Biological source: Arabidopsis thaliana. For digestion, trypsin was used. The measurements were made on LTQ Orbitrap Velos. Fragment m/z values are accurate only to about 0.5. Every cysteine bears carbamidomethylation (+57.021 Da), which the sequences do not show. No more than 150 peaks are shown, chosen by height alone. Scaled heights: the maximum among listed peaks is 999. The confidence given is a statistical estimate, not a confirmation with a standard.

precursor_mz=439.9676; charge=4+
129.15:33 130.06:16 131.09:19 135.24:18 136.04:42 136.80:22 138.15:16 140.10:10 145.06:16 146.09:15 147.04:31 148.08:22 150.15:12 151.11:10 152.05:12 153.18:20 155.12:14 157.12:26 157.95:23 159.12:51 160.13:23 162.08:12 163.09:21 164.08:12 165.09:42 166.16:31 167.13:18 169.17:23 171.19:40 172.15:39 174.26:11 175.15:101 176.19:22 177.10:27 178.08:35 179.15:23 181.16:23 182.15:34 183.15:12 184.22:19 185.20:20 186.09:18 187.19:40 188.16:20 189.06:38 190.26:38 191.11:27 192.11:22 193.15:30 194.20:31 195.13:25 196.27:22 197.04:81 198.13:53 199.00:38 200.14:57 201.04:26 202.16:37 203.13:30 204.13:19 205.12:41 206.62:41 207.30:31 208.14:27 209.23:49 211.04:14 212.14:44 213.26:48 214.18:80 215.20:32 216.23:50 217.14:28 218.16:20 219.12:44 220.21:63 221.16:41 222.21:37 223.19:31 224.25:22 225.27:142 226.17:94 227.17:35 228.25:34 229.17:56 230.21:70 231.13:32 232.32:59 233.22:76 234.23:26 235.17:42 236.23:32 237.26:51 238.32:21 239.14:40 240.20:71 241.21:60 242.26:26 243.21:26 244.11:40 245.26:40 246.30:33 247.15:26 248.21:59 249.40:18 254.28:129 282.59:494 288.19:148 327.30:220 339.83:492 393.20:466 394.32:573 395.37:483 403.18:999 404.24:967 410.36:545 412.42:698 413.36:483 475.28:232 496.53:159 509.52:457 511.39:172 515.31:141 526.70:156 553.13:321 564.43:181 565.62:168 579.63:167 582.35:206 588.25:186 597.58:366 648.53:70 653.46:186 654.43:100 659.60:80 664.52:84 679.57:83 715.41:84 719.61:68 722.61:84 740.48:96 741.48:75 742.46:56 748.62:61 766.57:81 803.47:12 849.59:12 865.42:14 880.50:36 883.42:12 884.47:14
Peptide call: GRPEAAASHNSN(deam)GGFKR
P(correct): 0.95
Close rivals: nothing close
Modifications: deamidation on N12
Theoretical neutral mass: 1755.8401 Da
Share of listed intensity explained: 22%
Backbone bonds with an ion: 12 of 16
Protein: Zinc finger CCCH domain-containing protein 52 (At5g06770, Q9FG30)
Organism: Arabidopsis thaliana
Order not shown by the fragments: G1-R2, P3-E4, G14-K16
Interpreted peaks:
| m/z | ion |
|---|---|
| 175.15 | y1 |
| 254.28 | y4²⁺ |
| 564.43 | y5 |
| 679.57 | y6 |
| 766.57 | y7 |
| 880.50 | y8 |
| 509.52 | y9²⁺ |
| 553.13 | y10²⁺ |
| 659.60 | y13²⁺ |
| 214.18 | b2 |
| 511.39 | b5 |
| 582.35 | b6 |
| 653.46 | b7 |
| 327.30 | b7²⁺ |
| 740.48 | b8 |
| 496.53 | b10²⁺ |
| 597.58 | b12²⁺ |
| 588.25 | y11²⁺ or b12-H2O²⁺ |